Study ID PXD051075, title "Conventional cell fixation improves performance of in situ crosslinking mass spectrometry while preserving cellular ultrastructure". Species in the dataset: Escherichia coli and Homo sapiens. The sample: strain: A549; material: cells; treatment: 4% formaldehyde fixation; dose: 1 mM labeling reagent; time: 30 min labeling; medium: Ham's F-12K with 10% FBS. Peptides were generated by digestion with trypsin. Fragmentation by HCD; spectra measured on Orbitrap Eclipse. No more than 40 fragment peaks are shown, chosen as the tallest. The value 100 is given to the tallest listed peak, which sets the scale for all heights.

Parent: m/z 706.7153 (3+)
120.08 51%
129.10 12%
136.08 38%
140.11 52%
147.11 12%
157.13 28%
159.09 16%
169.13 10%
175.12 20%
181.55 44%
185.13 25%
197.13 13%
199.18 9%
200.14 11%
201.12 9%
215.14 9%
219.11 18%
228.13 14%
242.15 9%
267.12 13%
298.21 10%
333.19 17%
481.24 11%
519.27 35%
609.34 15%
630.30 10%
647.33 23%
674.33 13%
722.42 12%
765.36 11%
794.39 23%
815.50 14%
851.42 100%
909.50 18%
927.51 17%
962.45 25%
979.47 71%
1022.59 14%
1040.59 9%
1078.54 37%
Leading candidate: ALLGSVK(prop)DSIVQGFQWGTR
Probability correct: 85%
Other contenders: another sequence or form, 15%
Elemental formula: C96H152N26O28 | Calculated mass: 2117.1269 Da | Precursor error: -1.4 ppm | Matched intensity: 66% | Cleavages seen: 11 of 18 | Protein match: 116 kDa U5 small nuclear ribonucleoprotein component (EFTUD2, Q15029) | Location: 757-775 | Species: Homo sapiens | Precursor neutral mass: 2117.124 Da
Matched peaks:
120.08 51% [immonium F]
129.10 12% [unassigned]
136.08 38% [unassigned]
140.11 52% [unassigned]
147.11 12% [unassigned]
157.13 28% [a2+]
159.09 16% [immonium W]
169.13 10% [unassigned]
175.12 20% [y1+]
181.55 44% [unassigned]
185.13 25% [b2+]
197.13 13% [unassigned]
199.18 9% [unassigned]
200.14 11% [int. VQ-CO]
201.12 9% [int. SI]
215.14 9% [unassigned]
219.11 18% [unassigned]
228.13 14% [int. VQ]
242.15 9% [unassigned]
267.12 13% [unassigned]
298.21 10% [b3+]
333.19 17% [y3+]
481.24 11% [y8-H2O++]
519.27 35% [y4+]
609.34 15% [unassigned]
630.30 10% [y5-NH3+]
647.33 23% [y5+]
674.33 13% [unassigned]
722.42 12% [unassigned]
765.36 11% [unassigned]
794.39 23% [y6+]
815.50 14% [unassigned]
851.42 100% [y7+]
909.50 18% [b9-H2O+]
927.51 17% [b9+]
962.45 25% [y8-NH3+]
979.47 71% [y8+]
1022.59 14% [b10-H2O+]
1040.59 9% [b10+]
1078.54 37% [y9+]